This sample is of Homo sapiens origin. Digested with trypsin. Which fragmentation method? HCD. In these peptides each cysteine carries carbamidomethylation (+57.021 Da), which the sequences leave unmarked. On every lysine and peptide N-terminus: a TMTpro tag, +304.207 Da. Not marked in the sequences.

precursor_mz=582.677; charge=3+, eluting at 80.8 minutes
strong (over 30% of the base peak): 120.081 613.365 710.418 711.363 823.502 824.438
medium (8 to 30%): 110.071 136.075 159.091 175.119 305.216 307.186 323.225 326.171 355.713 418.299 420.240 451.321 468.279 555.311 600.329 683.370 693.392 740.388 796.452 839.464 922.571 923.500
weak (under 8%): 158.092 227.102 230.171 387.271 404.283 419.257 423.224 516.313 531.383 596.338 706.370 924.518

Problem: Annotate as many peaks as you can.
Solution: y6 710.418, b3 711.363, b4 824.438, y7 823.502, y5 613.365, y1 175.119, y6++ 355.713, whole tag 305.216, b1 468.279, a4 796.452, imm(Y) 136.075, y6-NH3 693.392, y5++ 307.186, a3 683.370, y8 922.571, a2 555.311, internal PEV 326.171, y3 387.271, internal PE 227.102, y4 516.313, internal PPEV 423.224, y5-NH3 596.338, y1-NH3 158.092

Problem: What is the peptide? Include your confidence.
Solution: YDQLVIPPEVLR
Probability: 0.99

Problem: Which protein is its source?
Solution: Rho GTPase-activating protein 8 (ARHGAP8, P85298), residues 182 to 193.